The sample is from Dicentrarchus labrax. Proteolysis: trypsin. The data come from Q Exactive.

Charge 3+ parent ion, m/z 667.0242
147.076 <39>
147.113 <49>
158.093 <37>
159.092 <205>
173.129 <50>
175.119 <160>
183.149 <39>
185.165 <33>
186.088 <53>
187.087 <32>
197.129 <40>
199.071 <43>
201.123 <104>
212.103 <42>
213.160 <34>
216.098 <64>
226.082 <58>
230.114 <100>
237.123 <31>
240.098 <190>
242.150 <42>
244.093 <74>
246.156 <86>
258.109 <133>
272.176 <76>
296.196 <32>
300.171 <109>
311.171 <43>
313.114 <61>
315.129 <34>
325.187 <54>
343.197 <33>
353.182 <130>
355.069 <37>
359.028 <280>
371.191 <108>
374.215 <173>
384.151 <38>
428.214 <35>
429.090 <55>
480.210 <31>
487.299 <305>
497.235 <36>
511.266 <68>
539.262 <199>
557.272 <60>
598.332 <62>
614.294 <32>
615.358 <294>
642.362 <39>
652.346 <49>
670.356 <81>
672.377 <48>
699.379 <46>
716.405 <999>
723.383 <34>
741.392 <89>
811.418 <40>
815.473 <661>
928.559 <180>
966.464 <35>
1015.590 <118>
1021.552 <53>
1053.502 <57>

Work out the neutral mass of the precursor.
Multiplying (m/z − 1.00728) by 3 gives a neutral mass of 1998.051 Da.

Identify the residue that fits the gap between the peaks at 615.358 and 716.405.
That is a gap of 101.047, so it matches threonine (T) (residue mass 101.048).

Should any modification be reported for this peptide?
No, nothing to report.

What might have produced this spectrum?
1) EQLWLANESLVTQLQAR 99%

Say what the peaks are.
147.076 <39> [?]
147.113 <49> [?]
158.093 <37> [y1-NH3]
159.092 <205> [immonium W]
173.129 <50> [SL-CO internal]
175.119 <160> [y1]
183.149 <39> [?]
185.165 <33> [LV-CO internal]
186.088 <53> [AN internal]
187.087 <32> [?]
197.129 <40> [?]
199.071 <43> [?]
201.123 <104> [SL internal]
212.103 <42> [?]
213.160 <34> [LV internal]
216.098 <64> [NE-CO internal]
226.082 <58> [NE-H2O internal]
230.114 <100> [a2]
237.123 <31> [?]
240.098 <190> [b2-H2O]
242.150 <42> [QL internal]
244.093 <74> [NE internal]
246.156 <86> [y2]
258.109 <133> [b2]
272.176 <76> [LW-CO internal]
296.196 <32> [?]
300.171 <109> [LW internal]
311.171 <43> [?]
313.114 <61> [?]
315.129 <34> [ANE internal]
325.187 <54> [?]
343.197 <33> [a3]
353.182 <130> [b3-H2O]
355.069 <37> [?]
359.028 <280> [?]
371.191 <108> [b3]
374.215 <173> [y3]
384.151 <38> [?]
428.214 <35> [LANE internal]
429.090 <55> [?]
480.210 <31> [?]
487.299 <305> [y4]
497.235 <36> [?]
511.266 <68> [?]
539.262 <199> [b4-H2O]
557.272 <60> [b4]
598.332 <62> [y5-NH3]
614.294 <32> [?]
615.358 <294> [y5]
642.362 <39> [a5]
652.346 <49> [b5-H2O]
670.356 <81> [b5]
672.377 <48> [?]
699.379 <46> [y6-NH3]
716.405 <999> [y6]
723.383 <34> [b6-H2O]
741.392 <89> [b6]
811.418 <40> [?]
815.473 <661> [y7]
928.559 <180> [y8]
966.464 <35> [b8-H2O]
1015.590 <118> [y9]
1021.552 <53> [?]
1053.502 <57> [b9-H2O]

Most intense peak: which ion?
The ion y6 accounts for m/z 716.405: the last 6 residues (TQLQAR), charge 1+.

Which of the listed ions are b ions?
b2, b3, b4, b5 and b6.